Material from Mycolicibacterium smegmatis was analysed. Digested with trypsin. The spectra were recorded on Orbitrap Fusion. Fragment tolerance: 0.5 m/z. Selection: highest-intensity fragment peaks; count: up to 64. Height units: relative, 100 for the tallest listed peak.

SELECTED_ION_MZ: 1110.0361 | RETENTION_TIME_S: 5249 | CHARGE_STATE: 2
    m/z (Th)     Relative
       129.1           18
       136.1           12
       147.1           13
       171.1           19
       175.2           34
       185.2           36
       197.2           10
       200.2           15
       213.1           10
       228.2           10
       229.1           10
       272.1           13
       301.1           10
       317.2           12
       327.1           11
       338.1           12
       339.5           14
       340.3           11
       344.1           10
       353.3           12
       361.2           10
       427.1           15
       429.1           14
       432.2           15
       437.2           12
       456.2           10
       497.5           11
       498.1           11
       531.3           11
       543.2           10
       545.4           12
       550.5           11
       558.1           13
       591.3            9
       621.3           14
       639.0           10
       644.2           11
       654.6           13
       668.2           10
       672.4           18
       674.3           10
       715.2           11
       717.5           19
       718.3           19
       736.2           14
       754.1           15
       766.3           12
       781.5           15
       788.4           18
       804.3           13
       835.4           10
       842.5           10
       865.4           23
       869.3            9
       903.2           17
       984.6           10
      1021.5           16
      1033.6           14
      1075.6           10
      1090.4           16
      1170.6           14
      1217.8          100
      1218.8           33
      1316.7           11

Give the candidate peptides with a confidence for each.
VVDDNMNDVPVGEVGEIVYR
Confidence in the match: almost certain
Not ruled out: none

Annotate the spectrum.
y1 175.2; y2 338.1; y3 437.2; y4 550.5; y6 736.2; y7 835.4; y9 1021.5; y11 1217.8; y12 1316.7; b4 429.1; b5 543.2; b6 674.3; b7 788.4; b8 903.2; a2 171.1; imm. Y 136.1; y11 isotope 1218.8

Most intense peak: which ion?
m/z 1217.8 = y11; the last 11 residues (PVGEVGEIVYR), charge 1+.

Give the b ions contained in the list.
b4, b5, b6, b7 and b8.